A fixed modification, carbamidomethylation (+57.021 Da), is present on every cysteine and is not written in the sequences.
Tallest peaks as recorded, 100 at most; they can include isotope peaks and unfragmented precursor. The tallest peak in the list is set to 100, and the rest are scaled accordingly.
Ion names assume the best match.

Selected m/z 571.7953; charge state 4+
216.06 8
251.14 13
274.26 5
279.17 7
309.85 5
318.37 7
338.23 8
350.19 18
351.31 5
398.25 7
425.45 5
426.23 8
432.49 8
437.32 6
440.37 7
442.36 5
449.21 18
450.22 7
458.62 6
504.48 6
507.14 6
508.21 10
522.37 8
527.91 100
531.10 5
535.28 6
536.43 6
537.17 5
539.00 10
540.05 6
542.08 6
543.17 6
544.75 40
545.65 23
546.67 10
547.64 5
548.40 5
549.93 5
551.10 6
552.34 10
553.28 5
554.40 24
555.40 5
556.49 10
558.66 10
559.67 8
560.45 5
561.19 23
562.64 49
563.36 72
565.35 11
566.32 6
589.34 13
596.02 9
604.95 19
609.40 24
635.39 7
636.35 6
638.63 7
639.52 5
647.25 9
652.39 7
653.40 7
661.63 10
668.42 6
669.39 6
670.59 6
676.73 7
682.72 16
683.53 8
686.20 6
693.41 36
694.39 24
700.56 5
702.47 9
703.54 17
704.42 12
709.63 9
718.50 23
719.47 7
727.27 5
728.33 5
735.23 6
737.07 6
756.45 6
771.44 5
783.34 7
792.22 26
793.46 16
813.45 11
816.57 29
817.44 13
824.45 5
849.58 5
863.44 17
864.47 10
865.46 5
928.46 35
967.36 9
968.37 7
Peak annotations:
* 350.19 = b3-17
* 351.31 = b3-17 M+1
* 544.75 = y14(3+)
* 552.34 = b5
* 589.34 = y5
* 596.02 = b11-18(2+)
* 604.95 = b11(2+)
* 647.25 = b17(3+)
* 653.40 = b6
* 661.63 = b12(2+)
* 702.47 = y6
* 703.54 = y12(2+)
* 718.50 = b13(2+)
* 792.22 = b14(2+)
* 816.57 = y14(2+)
* 849.58 = y7
Rank 1: THKGQTPEEAELNFLENAKK [99%]
Modifications: none; Molecular formula: C99H158N28O34; Calculated mass: 2283.1495 Da; Precursor error: +1.1 ppm; Intensity explained: 21%; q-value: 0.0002; Order not fixed by the main ion series: T1-Q5, P7-E8, E9-E11, E16-N17, A18-K20

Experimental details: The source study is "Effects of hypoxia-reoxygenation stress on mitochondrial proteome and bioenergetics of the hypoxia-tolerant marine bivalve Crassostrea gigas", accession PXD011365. Taxonomy: Magallana gigas. Experimental condition: material: gill mitochondria; extract: phosphoprotein-enriched mitochondrial proteins. Digestion was done with trypsin. Low-resolution MS/MS; allow 0.5 m/z on fragment masses.